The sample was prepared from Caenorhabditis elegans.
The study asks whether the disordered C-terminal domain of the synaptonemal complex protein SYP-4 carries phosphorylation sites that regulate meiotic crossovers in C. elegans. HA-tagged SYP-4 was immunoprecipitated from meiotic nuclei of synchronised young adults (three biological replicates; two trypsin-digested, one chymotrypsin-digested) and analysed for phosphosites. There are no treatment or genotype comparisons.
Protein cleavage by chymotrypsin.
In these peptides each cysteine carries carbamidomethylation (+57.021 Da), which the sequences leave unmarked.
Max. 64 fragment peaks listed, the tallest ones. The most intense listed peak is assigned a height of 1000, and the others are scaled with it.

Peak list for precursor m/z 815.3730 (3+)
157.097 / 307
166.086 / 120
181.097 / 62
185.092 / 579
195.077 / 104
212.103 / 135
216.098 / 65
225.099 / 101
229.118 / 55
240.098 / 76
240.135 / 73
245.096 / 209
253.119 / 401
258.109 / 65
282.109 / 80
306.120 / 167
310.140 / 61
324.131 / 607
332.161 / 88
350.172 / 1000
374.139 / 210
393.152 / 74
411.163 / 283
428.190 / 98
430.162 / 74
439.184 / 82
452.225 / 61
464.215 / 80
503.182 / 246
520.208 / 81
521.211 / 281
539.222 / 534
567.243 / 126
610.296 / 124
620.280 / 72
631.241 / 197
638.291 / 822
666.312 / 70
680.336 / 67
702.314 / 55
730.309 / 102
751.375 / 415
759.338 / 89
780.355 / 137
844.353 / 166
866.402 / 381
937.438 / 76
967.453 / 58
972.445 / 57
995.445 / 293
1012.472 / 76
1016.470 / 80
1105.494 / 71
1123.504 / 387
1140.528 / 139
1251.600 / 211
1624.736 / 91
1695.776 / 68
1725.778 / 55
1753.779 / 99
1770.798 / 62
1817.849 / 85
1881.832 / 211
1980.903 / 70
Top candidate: DAHSQVLDEQKPM[Oxidation]EEQVNPSF
Reliability: very strong, 99%
Lower-ranked matches: none
Modifications: oxidation on M13 | Molecular formula: C103H158N28O39S | Error: +0.4 ppm | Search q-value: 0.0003 | Source protein: Glutamate dehydrogenase (gdh-1, Q23621) | Protein positions: 23-43 | Order taken from the database: D1-H3, P12-E14
Fragment ions:
* 166.086 = y1
* 253.119 = y2
* 350.172 = y3
* 464.215 = y4
* 324.131 = b3
* 411.163 = b4
* 539.222 = b5
* 638.291 = b6
* 751.375 = b7
* 866.402 = b8
* 995.445 = b9
* 1123.504 = b10
* 1251.600 = b11
* 1624.736 = b14
* 1753.779 = b15
* 1881.832 = b16
* 1980.903 = b17
* 332.161 = y3-H2O
* 306.120 = b3-H2O
* 393.152 = b4-H2O
* 521.211 = b5-H2O
* 620.280 = b6-H2O
* 1105.494 = b10-H2O
* 666.312 = b12-NH3++
* 610.296 = a6
* 967.453 = a9
* 1725.778 = a15
* 157.097 = int. PS-CO
* 185.092 = int. PS
* 212.103 = int. NP
* 216.098 = int. SQ
* 225.099 = int. HS
* 229.118 = int. LD
* 240.098 = int. EQ-H2O
* 245.096 = int. PM[Oxidation]
* 258.109 = int. EQ
* 374.139 = int. PM[Oxidation]E
* 452.225 = int. HSQV
* 503.182 = int. PM[Oxidation]EE
* 631.241 = int. PM[Oxidation]EEQ
* 730.309 = int. PM[Oxidation]EEQV